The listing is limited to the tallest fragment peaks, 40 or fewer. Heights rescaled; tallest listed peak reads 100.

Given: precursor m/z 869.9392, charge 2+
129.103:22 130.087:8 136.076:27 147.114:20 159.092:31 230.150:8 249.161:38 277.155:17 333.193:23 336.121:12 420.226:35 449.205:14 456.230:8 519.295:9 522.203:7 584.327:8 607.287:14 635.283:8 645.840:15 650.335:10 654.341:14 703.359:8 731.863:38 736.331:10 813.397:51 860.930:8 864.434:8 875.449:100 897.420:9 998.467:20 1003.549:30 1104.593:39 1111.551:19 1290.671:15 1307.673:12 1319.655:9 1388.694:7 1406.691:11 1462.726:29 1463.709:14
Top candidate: IYGDWTKPQMVSWK
Estimated probability: 99%
Modified residues: none
Chemical formula: C82H119N19O21S
Error: +5.2 ppm
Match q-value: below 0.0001
Taxon: Acididesulfobacillus acetoxydans
Precursor neutral mass: 1737.864 Da
Annotated peaks:
y1: 147.11
y2: 333.19
y3: 420.23
y4: 519.30
y5: 650.34
y7: 875.45
y8: 1003.55
y9: 1104.59
y10: 1290.67
y10(2+): 645.84
y11(2+): 703.36
y12: 1462.73
y12(2+): 731.86
y13(2+): 813.40
b2: 277.16
b4: 449.21
b5: 635.28
b6: 736.33
b7: 864.43
b11: 1319.66
b12: 1406.69
y1-H2O: 129.10
y1-NH3: 130.09
a2: 249.16
a5: 607.29
p-H2O(2+): 860.93
int TK: 230.15
int YGD: 336.12
int PQMV: 456.23
int YGDW: 522.20
imm. Y: 136.08
imm. W: 159.09

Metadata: Organism: Acididesulfobacillus acetoxydans. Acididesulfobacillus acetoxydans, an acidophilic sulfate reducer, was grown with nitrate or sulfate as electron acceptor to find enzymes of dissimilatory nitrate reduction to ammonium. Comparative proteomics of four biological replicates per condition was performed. The sample: strain: DSM 29876; material: cells; medium: anoxic basal medium with glycerol and yeast extract; time: mid-exponential phase; treatment: nitrate as electron acceptor (20 mM nitrate). Enzyme used for proteolysis: trypsin. Which instrument and fragmentation? Orbitrap Exploris 480 and HCD.